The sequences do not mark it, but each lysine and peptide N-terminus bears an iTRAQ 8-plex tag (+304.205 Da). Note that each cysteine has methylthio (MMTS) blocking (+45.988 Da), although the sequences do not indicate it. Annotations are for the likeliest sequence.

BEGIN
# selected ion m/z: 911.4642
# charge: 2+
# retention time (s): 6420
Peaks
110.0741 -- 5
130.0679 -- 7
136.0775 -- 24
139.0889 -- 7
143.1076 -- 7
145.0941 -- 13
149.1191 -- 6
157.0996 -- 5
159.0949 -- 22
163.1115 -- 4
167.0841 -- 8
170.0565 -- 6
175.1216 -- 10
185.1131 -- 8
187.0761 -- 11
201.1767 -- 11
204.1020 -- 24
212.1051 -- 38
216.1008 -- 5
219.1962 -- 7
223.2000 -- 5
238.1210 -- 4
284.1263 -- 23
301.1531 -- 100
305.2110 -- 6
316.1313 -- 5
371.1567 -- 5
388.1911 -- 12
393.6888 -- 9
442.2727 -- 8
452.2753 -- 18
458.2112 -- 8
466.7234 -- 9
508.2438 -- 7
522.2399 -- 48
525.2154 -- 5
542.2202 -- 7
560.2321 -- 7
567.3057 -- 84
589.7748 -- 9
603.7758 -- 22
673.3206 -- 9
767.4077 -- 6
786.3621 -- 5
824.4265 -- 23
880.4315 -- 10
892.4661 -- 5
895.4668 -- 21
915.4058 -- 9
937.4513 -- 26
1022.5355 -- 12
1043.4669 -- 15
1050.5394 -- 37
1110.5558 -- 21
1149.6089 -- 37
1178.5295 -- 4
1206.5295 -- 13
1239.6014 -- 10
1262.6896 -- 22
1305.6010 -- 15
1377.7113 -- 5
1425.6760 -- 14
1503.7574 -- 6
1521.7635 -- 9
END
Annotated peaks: y3-NH3 = 284.1263, y3 = 301.1531, tag ion = 305.2110, y4-NH3 = 371.1567, b1 = 452.2753, y6-H2O = 542.2202, y6 = 560.2321, b2 = 567.3057, y7 = 673.3206, b5 = 880.4315, b6 = 937.4513, a7 = 1022.5355, b7 = 1050.5394, b8 = 1149.6089, b9 = 1262.6896, b10 = 1377.7113, b12-H2O = 1503.7574, b12 = 1521.7635
ID: FDPSEGIVIDGSPNA
Confidence in the match: 99%
Formula: C73[13C]7H124N19[15N]O28; Monoisotopic mass: 1820.9099 Da; Backbone bonds with an ion: 9 of 14; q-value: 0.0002; Order not fixed by the main ion series: P3-E5, G11-S12, P13-A15

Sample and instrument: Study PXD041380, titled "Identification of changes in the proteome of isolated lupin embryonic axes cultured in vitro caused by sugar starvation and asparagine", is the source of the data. Species in the dataset: Lupinus albus and Lupinus mutabilis. The study asks how sugar starvation and asparagine feeding change the proteome of lupin embryonic axes, with a focus on lipid breakdown, peroxisomes and autophagy. Embryonic axes of white lupin and Andean lupin were isolated from imbibed seeds and cultured for 96 h in the dark on Heller medium with or without 60 mM sucrose, each with or without 35 mM asparagine. Proteins were compared by multiplexed iTRAQ labelling in three independent experiments. Recorded for this sample: material: embryonic axes; time: 96 h in vitro culture; medium: Heller medium. Peptides were generated by digestion with trypsin. The measurements were made on Q Exactive.